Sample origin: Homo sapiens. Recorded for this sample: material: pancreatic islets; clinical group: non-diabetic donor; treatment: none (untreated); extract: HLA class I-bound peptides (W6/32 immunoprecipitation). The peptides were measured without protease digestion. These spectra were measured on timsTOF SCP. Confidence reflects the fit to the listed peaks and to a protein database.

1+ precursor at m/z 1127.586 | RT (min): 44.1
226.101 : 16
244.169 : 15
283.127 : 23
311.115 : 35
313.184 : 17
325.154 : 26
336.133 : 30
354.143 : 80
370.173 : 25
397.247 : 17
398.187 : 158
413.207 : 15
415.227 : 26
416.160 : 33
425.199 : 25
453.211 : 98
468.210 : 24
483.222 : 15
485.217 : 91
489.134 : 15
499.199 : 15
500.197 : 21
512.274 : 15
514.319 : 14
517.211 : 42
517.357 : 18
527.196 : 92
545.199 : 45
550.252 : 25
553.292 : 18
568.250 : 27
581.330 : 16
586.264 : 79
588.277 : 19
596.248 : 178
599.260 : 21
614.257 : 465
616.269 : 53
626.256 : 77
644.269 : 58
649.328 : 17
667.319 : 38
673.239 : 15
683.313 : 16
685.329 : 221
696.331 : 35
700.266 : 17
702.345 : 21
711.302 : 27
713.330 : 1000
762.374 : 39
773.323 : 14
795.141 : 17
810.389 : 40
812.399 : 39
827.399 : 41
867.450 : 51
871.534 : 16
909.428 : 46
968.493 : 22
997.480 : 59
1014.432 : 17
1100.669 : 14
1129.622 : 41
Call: PYHSEVPVSL
Assignment confidence: almost certain, 99%
Mods: none
Chemical formula: C52H78N12O16
Calculated mass: 1126.5659 Da
Share of listed intensity explained: 67%
Bond coverage: 7 of 9
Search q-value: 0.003
From protein: Spectrin beta chain, non-erythrocytic 1 (SPTBN1, Q01082)
Taxon: Homo sapiens
Neutral mass: 1126.579 Da
Stretches of unproven order: P1-Y2, S9-L10
Annotated peaks:
226.101 : 16 (unassigned)
244.169 : 15 (unassigned)
283.127 : 23 (unassigned)
311.115 : 35 (unassigned)
313.184 : 17 (unassigned)
325.154 : 26 (unassigned)
336.133 : 30 (internal-HSE-H2O)
354.143 : 80 (internal-HSE)
370.173 : 25 (a3)
397.247 : 17 (y4-H2O)
398.187 : 158 (b3)
413.207 : 15 (internal-SEVP)
415.227 : 26 (unassigned)
416.160 : 33 (unassigned)
425.199 : 25 (unassigned)
453.211 : 98 (internal-HSEV)
468.210 : 24 (unassigned)
483.222 : 15 (unassigned)
485.217 : 91 (b4)
489.134 : 15 (unassigned)
499.199 : 15 (unassigned)
500.197 : 21 (unassigned)
512.274 : 15 (unassigned)
514.319 : 14 (y5)
517.211 : 42 (internal-YHSE)
517.357 : 18 (unassigned)
527.196 : 92 (unassigned)
545.199 : 45 (unassigned)
550.252 : 25 (unassigned)
553.292 : 18 (unassigned)
568.250 : 27 (unassigned)
581.330 : 16 (unassigned)
586.264 : 79 (a5)
588.277 : 19 (unassigned)
596.248 : 178 (b5-H2O)
599.260 : 21 (unassigned)
614.257 : 465 (b5)
616.269 : 53 (unassigned)
626.256 : 77 (unassigned)
644.269 : 58 (unassigned)
649.328 : 17 (unassigned)
667.319 : 38 (unassigned)
673.239 : 15 (unassigned)
683.313 : 16 (unassigned)
685.329 : 221 (a6)
696.331 : 35 (unassigned)
700.266 : 17 (unassigned)
702.345 : 21 (unassigned)
711.302 : 27 (unassigned)
713.330 : 1000 (b6)
762.374 : 39 (unassigned)
773.323 : 14 (unassigned)
795.141 : 17 (unassigned)
810.389 : 40 (b7)
812.399 : 39 (unassigned)
827.399 : 41 (unassigned)
867.450 : 51 (y8)
871.534 : 16 (unassigned)
909.428 : 46 (b8)
968.493 : 22 (unassigned)
997.480 : 59 (unassigned)
1014.432 : 17 (unassigned)
1100.669 : 14 (unassigned)
1129.622 : 41 (unassigned)